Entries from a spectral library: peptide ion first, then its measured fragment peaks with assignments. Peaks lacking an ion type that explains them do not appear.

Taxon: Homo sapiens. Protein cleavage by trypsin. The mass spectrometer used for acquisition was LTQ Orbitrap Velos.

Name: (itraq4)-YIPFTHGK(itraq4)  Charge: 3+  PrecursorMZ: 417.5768
#1 110.071[999] "imm H"
#2 120.081[221] "imm F"
#3 136.076[71] "imm Y"
#4 167.093[36] "internal HG-CO"
#5 195.088[67] "internal HG"
#6 217.133[85] "internal PF-CO"
#7 221.104[63] "internal TH-H2O"
#8 239.114[41] "internal TH"
#9 243.152[438] "y3²⁺"
#10 245.128[45] "internal PF"
#11 280.178[35] "a1"
#12 291.216[77] "y1"
#13 348.237[198] "y2"
#14 393.264[39] "a2"
#15 406.732[45] "y6-H2O²⁺"
#16 411.573[34] "prec-H2O³⁺"
#17 411.907[34] "prec-H2O³⁺ isotope"
#18 415.736[136] "y6²⁺"
#19 421.257[799] "b2"
#20 485.295[439] "y3"
#21 518.311[81] "b3"
#22 586.344[158] "y4"
#23 665.379[143] "b4"
#24 748.416[53] "b5-H2O"
#25 830.466[51] "y6"
Posterior probability: 99%

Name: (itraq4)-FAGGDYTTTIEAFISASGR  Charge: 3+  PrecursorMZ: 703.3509
#1 120.081[617] "imm F"
#2 136.076[512] "imm Y"
#3 145.108[180] "tag ion"
#4 158.092[96] "y1-NH3"
#5 175.119[222] "y1"
#6 187.144[135] "internal TI-CO"
#7 201.088[110] "internal EA"
#8 215.139[145] "internal TI"
#9 232.140[148] "y2"
#10 243.134[175] "internal IE"
#11 292.179[107] "b1"
#12 302.147[93] "y3-NH3"
#13 319.173[199] "y3"
#14 390.210[354] "y4"
#15 477.242[884] "y5"
#16 590.328[661] "y6"
#17 592.285[999] "b5"
#18 727.359[98] "a6"
#19 737.395[873] "y7"
#20 755.349[729] "b6"
#21 808.431[649] "y8"
#22 838.388[249] "b7-H2O"
#23 856.398[229] "b7"
#24 919.458[87] "y9-H2O"
#25 937.473[607] "y9"
#26 1040.477[156] "b9-H2O"
#27 1050.558[89] "y10"
Posterior probability: 99%

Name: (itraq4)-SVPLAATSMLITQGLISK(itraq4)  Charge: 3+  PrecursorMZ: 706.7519
#1 104.053[145] "imm M"
#2 287.135[112] "internal TQG"
#3 291.215[999] "y1"
#4 331.211[149] "b2"
#5 378.248[636] "y2"
#6 491.332[324] "y3"
#7 541.348[174] "b4"
#8 604.415[109] "y4"
#9 612.386[335] "b5"
#10 661.436[483] "y5"
#11 683.422[202] "b6"
#12 772.465[99] "y6-NH3"
#13 784.463[103] "b7"
#14 853.492[335] "b8-H2O"
#15 871.500[110] "b8"
#16 890.543[236] "y7"
#17 984.529[139] "b9-H2O"
Posterior probability: 99%

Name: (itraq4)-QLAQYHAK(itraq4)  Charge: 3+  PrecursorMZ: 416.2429
#1 110.070[999] "imm H"
#2 136.075[382] "imm Y"
#3 145.107[296] "tag ion"
#4 250.158[213] "y3²⁺"
#5 273.165[131] "b1"
#6 291.213[837] "y1"
#7 362.250[719] "y2"
#8 386.250[126] "b2"
#9 457.287[282] "b3"
#10 499.308[203] "y3"
#11 585.346[411] "b4"
#12 662.371[75] "y4"
#13 748.406[83] "b5"
Posterior probability: 99%